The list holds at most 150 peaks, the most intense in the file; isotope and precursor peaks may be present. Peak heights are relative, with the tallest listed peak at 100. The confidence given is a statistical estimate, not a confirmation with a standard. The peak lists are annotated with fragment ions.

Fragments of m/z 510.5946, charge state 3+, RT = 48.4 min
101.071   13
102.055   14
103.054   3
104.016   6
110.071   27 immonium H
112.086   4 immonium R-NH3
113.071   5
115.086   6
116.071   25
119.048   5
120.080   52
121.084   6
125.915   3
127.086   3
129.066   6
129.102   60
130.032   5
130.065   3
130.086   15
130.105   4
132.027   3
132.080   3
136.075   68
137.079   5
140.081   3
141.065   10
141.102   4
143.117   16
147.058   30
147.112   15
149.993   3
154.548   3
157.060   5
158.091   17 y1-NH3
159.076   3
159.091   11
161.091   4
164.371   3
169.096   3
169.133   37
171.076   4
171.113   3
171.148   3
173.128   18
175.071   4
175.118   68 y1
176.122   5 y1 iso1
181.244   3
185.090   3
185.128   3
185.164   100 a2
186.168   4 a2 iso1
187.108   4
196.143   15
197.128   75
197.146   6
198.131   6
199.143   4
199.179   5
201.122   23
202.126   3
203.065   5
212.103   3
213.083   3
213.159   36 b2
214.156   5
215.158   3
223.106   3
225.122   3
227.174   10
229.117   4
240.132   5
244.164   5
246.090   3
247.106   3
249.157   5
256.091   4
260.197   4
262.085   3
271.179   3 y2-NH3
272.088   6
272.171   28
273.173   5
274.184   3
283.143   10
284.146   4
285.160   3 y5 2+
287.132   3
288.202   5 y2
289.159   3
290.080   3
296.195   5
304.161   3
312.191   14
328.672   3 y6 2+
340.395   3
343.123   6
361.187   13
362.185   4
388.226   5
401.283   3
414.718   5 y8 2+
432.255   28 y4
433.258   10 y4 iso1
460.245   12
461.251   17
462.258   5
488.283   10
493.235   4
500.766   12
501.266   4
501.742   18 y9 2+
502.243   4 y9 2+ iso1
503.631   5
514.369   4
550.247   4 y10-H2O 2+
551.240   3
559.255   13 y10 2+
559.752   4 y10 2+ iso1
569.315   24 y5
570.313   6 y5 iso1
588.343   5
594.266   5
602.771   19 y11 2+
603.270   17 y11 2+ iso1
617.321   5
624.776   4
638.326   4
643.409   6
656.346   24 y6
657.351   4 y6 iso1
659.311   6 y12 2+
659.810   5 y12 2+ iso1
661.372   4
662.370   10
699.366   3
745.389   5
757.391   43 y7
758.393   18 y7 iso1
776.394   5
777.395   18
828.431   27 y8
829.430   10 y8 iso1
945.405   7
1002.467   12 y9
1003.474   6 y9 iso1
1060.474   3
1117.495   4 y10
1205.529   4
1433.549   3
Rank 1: LVLSDC[+71.0371]ATSHGSLR (confidence 90%)
Formula: C63H108N20O22S
Cleavages seen: 11 of 13
Order not fixed by the main ion series: L1-V2, G11-S12

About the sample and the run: Species listed for the study: Mycobacterium tuberculosis and Homo sapiens. Conditions of this sample: extract: FASP tryptic digest. Proteins were subjected to digestion with trypsin. Mass spectrometer Q Exactive, fragmentation HCD.